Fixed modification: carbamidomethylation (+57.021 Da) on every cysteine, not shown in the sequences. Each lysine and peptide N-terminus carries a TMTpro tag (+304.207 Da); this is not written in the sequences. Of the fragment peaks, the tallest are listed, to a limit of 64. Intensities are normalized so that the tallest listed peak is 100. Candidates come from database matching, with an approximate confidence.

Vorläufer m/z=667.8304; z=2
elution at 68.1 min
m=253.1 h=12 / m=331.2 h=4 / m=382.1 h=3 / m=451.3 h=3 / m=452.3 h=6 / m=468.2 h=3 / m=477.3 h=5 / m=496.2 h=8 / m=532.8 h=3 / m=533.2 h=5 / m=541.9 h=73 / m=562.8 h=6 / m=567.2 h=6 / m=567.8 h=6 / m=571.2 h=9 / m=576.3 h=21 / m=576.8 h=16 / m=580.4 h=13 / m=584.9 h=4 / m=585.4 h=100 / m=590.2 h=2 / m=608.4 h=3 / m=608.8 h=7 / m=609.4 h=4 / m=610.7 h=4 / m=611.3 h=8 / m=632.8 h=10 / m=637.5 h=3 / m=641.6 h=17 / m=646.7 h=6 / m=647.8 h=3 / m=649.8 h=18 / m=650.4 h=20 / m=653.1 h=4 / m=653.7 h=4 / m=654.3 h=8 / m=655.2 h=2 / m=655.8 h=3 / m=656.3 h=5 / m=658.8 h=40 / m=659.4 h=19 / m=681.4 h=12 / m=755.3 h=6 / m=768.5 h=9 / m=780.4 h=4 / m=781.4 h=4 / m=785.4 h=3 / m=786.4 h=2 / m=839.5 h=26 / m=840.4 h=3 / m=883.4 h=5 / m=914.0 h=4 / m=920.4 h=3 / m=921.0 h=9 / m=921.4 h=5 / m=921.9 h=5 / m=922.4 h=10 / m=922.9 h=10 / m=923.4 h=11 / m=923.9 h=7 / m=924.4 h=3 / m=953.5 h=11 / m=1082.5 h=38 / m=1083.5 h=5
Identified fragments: 253.1: y2+ +SF, 382.1: y3+ +E, 496.2: y4+ +N, 567.2: y5+ +A, 654.3: y6+ +S, 755.3: y7+ +T, 883.4: y8+ +Q, 452.3: b1+ +F, 580.4: b2+ +Q, 681.4: b3+ +T, 768.5: b4+ +S, 839.5: b5+ +A, 953.5: b6+ +N, 1082.5: b7+ +E, 658.8: parent-H2O++, 655.2: y6+ iso1, 840.4: b5+ iso1, 1083.5: b7+ iso1
Matches:
1. FQTSANESF, 99%
Formula: C53[13C]7H88N12[15N]2O20
Calculated mass: 1333.6475 Da
Matched intensity: 31%
Cleavages seen: 7 of 8
Source protein: Glutamine synthetase (KY5_2186, A0A291Q6Z0)
Protein positions: 141-149
Taxon: Streptomyces formicae
Measured neutral mass: 1333.646 Da
Cleavage: one end was not made by the enzyme
Order not shown by the fragments: S8-F9

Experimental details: The sample comes from Streptomyces formicae. Sample conditions: material: whole-cell biomass; medium: SFM agar; time: 5 days growth. Digestion of the proteins employed trypsin. Data were collected with CID fragmentation on Orbitrap Eclipse. MS2 resolution: low (0.5 m/z tolerance).